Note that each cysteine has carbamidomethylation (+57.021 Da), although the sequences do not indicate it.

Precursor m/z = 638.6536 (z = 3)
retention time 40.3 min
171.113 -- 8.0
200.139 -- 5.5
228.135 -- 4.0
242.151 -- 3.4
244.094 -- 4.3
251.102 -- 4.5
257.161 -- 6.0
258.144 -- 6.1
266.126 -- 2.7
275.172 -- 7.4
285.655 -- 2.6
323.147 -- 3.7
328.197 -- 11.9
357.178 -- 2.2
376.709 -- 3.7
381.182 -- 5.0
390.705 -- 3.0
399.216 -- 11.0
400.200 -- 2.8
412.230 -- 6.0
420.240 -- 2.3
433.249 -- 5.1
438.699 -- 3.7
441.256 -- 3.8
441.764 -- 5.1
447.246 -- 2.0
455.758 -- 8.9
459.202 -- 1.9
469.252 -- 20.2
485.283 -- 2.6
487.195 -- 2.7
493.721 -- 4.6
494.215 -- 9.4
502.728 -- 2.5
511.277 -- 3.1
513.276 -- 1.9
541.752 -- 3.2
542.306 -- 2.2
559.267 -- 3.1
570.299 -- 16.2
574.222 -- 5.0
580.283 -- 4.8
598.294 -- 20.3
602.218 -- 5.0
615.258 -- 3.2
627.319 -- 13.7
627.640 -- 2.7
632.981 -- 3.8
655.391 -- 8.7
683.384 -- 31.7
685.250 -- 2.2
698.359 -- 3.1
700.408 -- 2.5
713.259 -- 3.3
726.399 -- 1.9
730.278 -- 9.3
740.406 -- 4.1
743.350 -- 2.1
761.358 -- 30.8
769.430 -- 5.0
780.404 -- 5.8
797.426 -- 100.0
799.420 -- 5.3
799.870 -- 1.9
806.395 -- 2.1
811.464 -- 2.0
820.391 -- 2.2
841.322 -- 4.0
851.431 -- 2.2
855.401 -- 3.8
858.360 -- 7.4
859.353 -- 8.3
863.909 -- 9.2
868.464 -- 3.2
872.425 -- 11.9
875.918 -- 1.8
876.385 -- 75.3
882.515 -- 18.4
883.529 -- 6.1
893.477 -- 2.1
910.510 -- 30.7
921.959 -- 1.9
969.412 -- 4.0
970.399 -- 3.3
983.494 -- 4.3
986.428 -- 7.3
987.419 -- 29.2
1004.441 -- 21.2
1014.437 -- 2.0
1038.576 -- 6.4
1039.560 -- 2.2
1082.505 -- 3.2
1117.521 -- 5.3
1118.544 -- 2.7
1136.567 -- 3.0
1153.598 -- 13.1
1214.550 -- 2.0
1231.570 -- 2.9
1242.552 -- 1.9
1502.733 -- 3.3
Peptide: AVNREINLQDYEGHQK
Confidence in the match: 99%
Could also be: none close
Mods: none; Theoretical neutral mass: 1912.9391 Da; Intensity explained: 80%; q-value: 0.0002; Measured neutral mass: 1912.939 Da; Residues whose order the peaks leave open: N3-R4, Q15-K16
Peak assignments: y2 275.172 | y3 412.230 | y4 469.252 | y5 598.294 | y6 761.358 | y6^2+ 381.182 | y7 876.385 | y7^2+ 438.699 | y8 1004.441 | y8^2+ 502.728 | y9 1117.521 | y9^2+ 559.267 | y10 1231.570 | y14^2+ 872.425 | y15^2+ 921.959 | b2 171.113 | b4 441.256 | b5 570.299 | b5^2+ 285.655 | b6 683.384 | b7 797.426 | b7^2+ 399.216 | b8 910.510 | b8^2+ 455.758 | b9 1038.576 | b10 1153.598 | b13 1502.733 | b14^2+ 820.391 | y2-17 258.144 | y5-18 580.283 | y6-18 743.350 | y7-17 859.353 | y8-18 986.428 | y8-17 987.419 | y8-18^2+ 493.721 | y8-17^2+ 494.215 | y10-17 1214.550 | y13-18^2+ 806.395 | y14-17^2+ 863.909 | b7-17 780.404 | b7-17^2+ 390.705 | b8-17 893.477 | b8-17^2+ 447.246 | b9-17^2+ 511.277 | b10-17 1136.567 | b15-17^2+ 875.918 | a3 257.161 | a5 542.306 | a6 655.391 | a7 769.430 | a8 882.515 | precursor-17^3+ 632.981 | internal IN-28 200.139 | internal IN 228.135 | internal LQ 242.151 | internal QD 244.094 | internal HQ 266.126 | internal GHQ 323.147 | internal EIN 357.178 | internal YEGH 487.195 | internal NREI 513.276

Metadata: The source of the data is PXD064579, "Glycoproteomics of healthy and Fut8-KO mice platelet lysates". Sample organism: Mus musculus. Experimental condition: material: platelet lysate; extract: HILIC glycopeptide enrichment of tryptic peptides. For digestion, trypsin was used. Instrument: Orbitrap Exploris 480 (fragmentation by HCD).